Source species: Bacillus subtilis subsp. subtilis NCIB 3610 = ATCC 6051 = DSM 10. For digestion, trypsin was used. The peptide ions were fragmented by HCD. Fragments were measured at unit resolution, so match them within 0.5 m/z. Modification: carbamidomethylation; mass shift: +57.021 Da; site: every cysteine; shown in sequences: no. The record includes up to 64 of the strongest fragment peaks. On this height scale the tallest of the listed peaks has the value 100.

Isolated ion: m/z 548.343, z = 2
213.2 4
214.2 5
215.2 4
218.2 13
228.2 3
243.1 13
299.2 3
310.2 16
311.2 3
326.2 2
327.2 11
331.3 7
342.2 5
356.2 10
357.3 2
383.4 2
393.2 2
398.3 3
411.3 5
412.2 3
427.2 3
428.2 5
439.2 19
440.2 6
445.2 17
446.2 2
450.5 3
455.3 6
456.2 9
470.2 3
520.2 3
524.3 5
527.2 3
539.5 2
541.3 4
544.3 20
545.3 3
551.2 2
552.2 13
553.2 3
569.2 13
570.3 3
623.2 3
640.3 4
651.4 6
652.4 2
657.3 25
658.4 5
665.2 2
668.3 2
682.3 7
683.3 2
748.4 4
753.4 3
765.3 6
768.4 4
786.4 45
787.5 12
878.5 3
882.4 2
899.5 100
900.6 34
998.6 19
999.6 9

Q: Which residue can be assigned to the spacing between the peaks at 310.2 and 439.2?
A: Taking the difference yields 129.0, in agreement with glutamate (E), residue mass 129.0.

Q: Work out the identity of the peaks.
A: y8 (899.5) | y7 (786.4) | y8 isotope (900.6) | y6 (657.3) | y5 (544.3) | y9 (998.6) | b4 (439.2) | y4 (445.2) | b3 (310.2) | y2 (218.2) | b5 (552.2) | y7 isotope (787.5) | y9 isotope (999.6) | y3 (331.3) | b4 isotope (440.2) | b6 (651.4) | a4 (411.3) | y6 isotope (658.4) | y4-NH3 (428.2) | b7-NH3 (748.4) | y7-H2O (768.4) | y5 isotope (545.3) | b5 isotope (553.2) | y5-NH3 (527.2) | b8 (878.5) | y4 isotope (446.2) | b6 isotope (652.4)

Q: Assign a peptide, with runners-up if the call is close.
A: PVIEIVNIAK
Certainty: 99%

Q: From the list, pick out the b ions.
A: b3, b4, b5, b6 and b8.